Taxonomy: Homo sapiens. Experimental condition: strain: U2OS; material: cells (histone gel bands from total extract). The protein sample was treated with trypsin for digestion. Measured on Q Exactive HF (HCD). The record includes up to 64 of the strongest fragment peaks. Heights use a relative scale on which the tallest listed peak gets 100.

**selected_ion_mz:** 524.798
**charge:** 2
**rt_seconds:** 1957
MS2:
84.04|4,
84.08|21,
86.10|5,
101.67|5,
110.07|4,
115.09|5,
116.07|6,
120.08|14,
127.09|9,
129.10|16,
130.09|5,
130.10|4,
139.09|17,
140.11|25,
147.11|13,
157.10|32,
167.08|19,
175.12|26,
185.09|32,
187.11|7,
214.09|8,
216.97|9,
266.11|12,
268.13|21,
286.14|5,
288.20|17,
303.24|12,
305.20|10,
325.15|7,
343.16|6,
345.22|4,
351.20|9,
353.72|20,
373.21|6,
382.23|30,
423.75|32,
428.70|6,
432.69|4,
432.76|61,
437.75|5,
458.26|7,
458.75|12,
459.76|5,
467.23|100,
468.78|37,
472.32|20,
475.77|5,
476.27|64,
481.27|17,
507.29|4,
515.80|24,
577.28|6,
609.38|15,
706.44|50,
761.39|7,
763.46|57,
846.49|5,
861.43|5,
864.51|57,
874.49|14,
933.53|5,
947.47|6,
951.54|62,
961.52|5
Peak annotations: 86.10 [immonium L/I], 110.07 [immonium H], 157.10 [a(2)], 167.08 [b(2)-18], 175.12 [y(1)], 185.09 [b(2)], 268.13 [b(3)-18], 286.14 [b(3)], 288.20 [y(2)], 305.20 [y(4)^2+], 325.15 [b(4)-18], 343.16 [b(4)], 353.72 [y(5)^2+], 382.23 [y(6)^2+], 423.75 [y(7)-18^2+], 432.76 [y(7)^2+], 472.32 [y(3)], 476.27 [y(8)^2+], 515.80 [precursor-18^2+], 577.28 [b(6)], 609.38 [y(4)], 706.44 [y(5)], 761.39 [b(7)], 763.46 [y(6)], 846.49 [y(7)-18], 864.51 [y(7)], 933.53 [y(8)-18], 951.54 [y(8)]
Call: PSTGPHK(prop)LR - fairly high
PTMs: propionylation on K7
Molecular formula: C46H77N15O13
Calculated monoisotopic mass: 1047.5825 Da
Matched intensity: 61%
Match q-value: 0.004
Measured neutral mass: 1047.581 Da
Order taken from the database: none